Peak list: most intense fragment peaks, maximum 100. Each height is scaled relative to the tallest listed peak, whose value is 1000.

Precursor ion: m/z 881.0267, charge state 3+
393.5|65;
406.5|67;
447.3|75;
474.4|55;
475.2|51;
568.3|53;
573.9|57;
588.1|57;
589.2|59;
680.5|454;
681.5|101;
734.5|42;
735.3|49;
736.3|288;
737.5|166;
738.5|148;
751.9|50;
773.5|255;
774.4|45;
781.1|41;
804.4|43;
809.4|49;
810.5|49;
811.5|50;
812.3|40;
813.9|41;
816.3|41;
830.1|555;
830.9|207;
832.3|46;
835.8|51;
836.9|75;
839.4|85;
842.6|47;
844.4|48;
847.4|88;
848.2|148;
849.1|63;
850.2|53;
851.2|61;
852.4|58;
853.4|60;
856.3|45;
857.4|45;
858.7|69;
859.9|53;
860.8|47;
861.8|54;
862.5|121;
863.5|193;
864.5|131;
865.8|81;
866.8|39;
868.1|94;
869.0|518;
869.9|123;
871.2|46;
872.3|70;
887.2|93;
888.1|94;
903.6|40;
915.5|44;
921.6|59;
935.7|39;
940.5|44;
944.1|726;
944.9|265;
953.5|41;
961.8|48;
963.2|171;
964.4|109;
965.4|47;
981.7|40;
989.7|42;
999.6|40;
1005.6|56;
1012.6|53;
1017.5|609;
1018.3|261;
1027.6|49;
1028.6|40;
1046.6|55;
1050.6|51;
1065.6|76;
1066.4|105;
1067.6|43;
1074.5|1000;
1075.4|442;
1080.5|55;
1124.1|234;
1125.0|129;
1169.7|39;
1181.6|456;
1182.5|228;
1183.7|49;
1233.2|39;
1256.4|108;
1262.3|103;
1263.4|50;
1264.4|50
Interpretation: QC[Methylthio]DVNFLDLADNVC[Trioxidation]GESRPFC[Methylthio]R - 80%; anything else - 20%
Marked peaks:
ion	m/z
y4	568.3
y6	811.5
y7	940.5
b6-NH3	736.3
b8-H2O	963.2
a9 or y18-H2O^2	1066.4
b6-NH3 M+1	737.5

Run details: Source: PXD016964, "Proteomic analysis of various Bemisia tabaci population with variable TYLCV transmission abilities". Source organism: Bemisia tabaci. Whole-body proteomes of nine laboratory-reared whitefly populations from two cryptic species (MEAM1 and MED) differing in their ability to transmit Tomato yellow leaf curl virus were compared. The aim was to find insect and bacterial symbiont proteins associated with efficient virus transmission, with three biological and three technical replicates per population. The sample: material: whole adult insects; medium: cotton seedlings. Cleavage enzyme: trypsin. Spectra from LTQ Orbitrap Velos. Low-resolution MS/MS; allow 0.5 m/z on fragment masses.